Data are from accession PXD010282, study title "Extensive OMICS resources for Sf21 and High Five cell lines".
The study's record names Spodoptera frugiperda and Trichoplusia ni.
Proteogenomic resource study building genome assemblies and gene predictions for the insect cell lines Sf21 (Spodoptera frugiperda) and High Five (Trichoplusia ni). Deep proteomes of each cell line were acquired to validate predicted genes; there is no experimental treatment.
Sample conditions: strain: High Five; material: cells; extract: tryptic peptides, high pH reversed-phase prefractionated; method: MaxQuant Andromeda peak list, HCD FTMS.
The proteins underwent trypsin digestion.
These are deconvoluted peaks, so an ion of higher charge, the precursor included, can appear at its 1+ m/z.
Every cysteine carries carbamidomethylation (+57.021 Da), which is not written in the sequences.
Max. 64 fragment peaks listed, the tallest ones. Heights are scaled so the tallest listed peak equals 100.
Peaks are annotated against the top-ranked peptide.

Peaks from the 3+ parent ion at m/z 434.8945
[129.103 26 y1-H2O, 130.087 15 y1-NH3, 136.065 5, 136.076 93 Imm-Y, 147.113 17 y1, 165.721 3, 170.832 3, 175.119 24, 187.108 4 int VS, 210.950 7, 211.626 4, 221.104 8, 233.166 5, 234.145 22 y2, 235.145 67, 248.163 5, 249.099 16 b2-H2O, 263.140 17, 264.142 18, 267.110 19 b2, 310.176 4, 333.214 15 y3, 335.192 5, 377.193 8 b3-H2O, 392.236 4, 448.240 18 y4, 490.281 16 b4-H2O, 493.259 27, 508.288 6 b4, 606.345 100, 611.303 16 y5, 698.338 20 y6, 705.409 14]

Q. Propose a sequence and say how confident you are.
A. EHKLPSYDVSK
Certainty: confident, 99%

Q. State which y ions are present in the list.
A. y1, y2, y3, y4, y5 and y6.

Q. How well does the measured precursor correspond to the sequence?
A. Error in ppm: +0.1 (calculated m/z 434.8945).